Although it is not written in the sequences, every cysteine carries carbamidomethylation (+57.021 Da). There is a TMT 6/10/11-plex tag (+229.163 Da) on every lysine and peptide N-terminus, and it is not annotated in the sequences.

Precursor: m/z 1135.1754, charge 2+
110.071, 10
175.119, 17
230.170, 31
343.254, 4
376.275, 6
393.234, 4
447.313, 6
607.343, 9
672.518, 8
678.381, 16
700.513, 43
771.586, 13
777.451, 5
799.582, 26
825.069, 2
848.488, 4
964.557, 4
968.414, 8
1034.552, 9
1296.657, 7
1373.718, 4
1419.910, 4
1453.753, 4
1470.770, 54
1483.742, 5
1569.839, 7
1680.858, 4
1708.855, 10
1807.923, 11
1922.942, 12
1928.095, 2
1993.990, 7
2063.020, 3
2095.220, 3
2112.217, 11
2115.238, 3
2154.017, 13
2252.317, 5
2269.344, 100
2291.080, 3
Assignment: LKVPPAINQFTQALDR
Chance of being right: 90%
Other possibilities: nothing close
Mods: only the fixed ones
Elemental formula: C98[13C]8H175N25[15N]2O27
Intensity explained: 64%
Cleavages seen: 6 of 15
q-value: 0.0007
Protein match: Large ribosomal subunit protein eL8 (RPL7A, P62424)
Taxon: Homo sapiens
Ions assigned: 2269.344 precursor | 1470.770 y13 | 700.513 b2 | 230.170 tag ion | 799.582 b3 | 175.119 y1 | 771.586 a3 | 672.518 a2 | 1569.839 y14 | 1453.753 y13-NH3 | 343.254 b1 | 1419.910 b9 | 1373.718 y12 | 2095.220 b15

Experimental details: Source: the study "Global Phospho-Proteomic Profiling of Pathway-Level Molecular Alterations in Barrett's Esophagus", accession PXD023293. The biological material was derived from Homo sapiens. Recorded for this sample: material: esophageal biopsy; multiplexed: Barrett's esophagus, paired adjacent normal and non-Barrett's control biopsies. Peptides were produced with trypsin as the protease. The instrument in this experiment was Q Exactive HF-X. Where isotope peaks gave a fragment's charge, it was converted to its singly charged m/z.